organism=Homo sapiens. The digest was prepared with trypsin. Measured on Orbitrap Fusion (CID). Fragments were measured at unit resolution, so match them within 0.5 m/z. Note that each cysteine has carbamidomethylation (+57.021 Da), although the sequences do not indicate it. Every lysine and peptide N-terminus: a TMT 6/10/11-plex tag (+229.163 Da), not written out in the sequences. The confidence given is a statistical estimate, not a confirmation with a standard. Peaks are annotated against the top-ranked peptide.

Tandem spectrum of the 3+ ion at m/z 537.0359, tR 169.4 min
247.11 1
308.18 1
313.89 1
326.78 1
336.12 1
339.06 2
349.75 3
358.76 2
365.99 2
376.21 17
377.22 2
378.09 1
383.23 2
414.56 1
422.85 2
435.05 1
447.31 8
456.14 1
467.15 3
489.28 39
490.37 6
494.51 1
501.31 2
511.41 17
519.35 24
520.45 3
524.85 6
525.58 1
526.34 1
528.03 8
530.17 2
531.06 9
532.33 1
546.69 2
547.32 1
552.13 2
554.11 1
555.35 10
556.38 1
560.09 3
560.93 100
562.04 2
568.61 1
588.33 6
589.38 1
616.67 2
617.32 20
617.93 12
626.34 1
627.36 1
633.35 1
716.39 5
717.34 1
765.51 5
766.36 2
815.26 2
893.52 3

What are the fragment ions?
560.93 b8(2+), 489.28 y2, 617.32 b9(2+), 376.21 y1, 511.41 b7(2+), 555.35 b3, 531.06 prec-H2O(3+), 528.03 y7(2+), 447.31 b6(2+), 490.37 y2 iso1, 588.33 y3, 765.51 b5, 716.39 y4, 893.52 b6, 358.76 y4(2+), 377.22 y1 iso1, 422.85 y5(2+), 766.36 b5 iso1, 589.38 y3 iso1, 556.38 b3 iso1, 717.34 y4 iso1

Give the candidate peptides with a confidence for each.
1) ILVPIQQVLK: 90%